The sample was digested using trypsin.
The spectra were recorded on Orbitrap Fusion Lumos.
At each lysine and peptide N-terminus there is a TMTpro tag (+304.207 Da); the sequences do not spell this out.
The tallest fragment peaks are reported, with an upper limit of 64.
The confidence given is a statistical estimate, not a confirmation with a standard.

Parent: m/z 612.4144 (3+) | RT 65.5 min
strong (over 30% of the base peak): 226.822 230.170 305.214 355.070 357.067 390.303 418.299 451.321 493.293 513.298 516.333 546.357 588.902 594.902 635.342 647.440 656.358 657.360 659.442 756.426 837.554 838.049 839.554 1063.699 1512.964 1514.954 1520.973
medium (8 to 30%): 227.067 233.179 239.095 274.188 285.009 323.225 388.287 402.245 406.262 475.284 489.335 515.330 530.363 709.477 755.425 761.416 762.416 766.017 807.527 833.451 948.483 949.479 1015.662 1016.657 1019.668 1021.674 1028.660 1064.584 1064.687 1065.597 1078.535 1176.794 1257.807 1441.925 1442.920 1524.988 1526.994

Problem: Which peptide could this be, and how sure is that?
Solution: IAGLPKPVK
Certainty: very high, 99%

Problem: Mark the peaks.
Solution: 451.321: y1, 647.440: y3, 1176.794: y5, 588.902: y5(2+), 709.477: y8(2+), 418.299: b1, 489.335: b2, 546.357: b3, 659.442: b4, 594.902: b6(2+), 390.303: a1, 305.214: intact tag